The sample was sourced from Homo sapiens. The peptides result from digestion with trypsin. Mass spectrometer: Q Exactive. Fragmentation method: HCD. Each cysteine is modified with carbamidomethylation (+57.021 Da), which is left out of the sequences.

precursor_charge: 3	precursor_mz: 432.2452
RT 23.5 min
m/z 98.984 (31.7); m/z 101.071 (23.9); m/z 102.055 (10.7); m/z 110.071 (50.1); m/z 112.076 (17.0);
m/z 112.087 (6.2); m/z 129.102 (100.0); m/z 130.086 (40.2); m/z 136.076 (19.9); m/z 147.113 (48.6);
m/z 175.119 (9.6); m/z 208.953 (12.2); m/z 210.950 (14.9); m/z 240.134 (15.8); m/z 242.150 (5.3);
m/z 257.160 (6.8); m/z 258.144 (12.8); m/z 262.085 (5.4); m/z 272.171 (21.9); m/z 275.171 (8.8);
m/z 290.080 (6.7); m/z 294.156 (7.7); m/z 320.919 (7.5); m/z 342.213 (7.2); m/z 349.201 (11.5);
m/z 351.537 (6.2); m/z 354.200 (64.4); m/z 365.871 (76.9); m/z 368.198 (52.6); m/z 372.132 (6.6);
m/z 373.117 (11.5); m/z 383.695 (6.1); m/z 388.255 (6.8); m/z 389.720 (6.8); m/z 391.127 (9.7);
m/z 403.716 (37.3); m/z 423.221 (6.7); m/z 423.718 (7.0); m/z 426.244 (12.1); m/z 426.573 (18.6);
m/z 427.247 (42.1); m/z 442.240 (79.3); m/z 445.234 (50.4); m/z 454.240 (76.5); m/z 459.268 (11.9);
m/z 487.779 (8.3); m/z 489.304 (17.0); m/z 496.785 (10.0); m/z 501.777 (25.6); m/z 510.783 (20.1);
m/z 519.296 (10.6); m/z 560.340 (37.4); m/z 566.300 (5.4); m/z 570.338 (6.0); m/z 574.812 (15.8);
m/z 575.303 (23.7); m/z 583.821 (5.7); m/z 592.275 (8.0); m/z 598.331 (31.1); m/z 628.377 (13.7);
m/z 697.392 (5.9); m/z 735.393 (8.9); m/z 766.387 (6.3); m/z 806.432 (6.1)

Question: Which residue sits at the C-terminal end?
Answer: Residue: lysine (K).

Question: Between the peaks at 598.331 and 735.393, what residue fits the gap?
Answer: The observed gap, 137.062, agrees with the residue mass of histidine (H), 137.059.

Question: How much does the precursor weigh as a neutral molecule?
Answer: Computed: 1293.714 Da. Method: (m/z − 1.00728) × 3.

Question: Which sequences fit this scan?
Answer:
  RLGDK(+27.99)HATLQK | fairly confident

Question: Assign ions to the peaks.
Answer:
  101.07 immonium Q
  110.07 immonium H
  112.09 immonium R-17
  129.10 y1-18
  130.09 y1-17
  147.11 y1
  242.15 LQ internal
  257.16 y2-18
  258.14 y2-17
  275.17 y2
  294.16 K(+27.99)H internal
  349.20 y6^2+
  368.20 b6^2+
  388.26 y3
  403.72 b7^2+
  426.24 precursor-18^3+
  426.57 precursor-17^3+
  427.25 y7^2+
  442.24 b4
  445.23 b8-18^2+
  454.24 b8^2+
  489.30 y4
  501.78 b9-18^2+
  510.78 b9^2+
  560.34 y5
  566.30 b10-17^2+
  570.34 a5
  574.81 b10^2+
  598.33 b5
  697.39 y6
  735.39 b6
  806.43 b7

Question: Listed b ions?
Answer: b4, b5, b6, b7, b8, b9 and b10.

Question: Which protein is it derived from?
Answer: Transcription intermediary factor 1-beta (TRIM28, Q13263), residues 262 to 272.

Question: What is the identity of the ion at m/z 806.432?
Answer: m/z 806.432: b7, the first 7 residues (RLGDKHA), charge 1+.

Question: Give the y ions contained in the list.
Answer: y1, y2, y3, y4, y5, y6 and y7.